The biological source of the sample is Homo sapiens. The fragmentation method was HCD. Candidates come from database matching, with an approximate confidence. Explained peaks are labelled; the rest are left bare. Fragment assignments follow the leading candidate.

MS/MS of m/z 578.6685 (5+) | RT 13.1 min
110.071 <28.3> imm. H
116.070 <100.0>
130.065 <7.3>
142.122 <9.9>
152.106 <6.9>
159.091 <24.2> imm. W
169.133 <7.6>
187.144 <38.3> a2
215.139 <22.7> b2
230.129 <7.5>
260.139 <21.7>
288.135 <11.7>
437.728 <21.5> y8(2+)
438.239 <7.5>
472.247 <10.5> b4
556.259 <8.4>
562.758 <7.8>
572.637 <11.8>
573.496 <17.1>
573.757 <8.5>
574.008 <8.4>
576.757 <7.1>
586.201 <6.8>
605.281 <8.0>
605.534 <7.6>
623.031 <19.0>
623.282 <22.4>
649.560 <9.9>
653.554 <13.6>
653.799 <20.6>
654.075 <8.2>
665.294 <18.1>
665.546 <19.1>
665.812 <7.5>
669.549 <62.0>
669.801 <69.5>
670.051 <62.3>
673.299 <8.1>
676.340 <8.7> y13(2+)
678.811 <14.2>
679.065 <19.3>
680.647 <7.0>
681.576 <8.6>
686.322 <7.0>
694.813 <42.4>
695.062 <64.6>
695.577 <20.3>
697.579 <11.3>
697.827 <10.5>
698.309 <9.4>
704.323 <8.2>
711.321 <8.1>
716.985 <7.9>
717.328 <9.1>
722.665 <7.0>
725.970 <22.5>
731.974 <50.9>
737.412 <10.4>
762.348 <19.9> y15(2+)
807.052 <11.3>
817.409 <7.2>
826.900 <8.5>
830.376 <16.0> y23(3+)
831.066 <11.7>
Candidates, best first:
  LTWASHEKM(+15.99)HEGDEGPGHHHKPGLGE: uncertain, 60%
Neutral mass: 2888.306 Da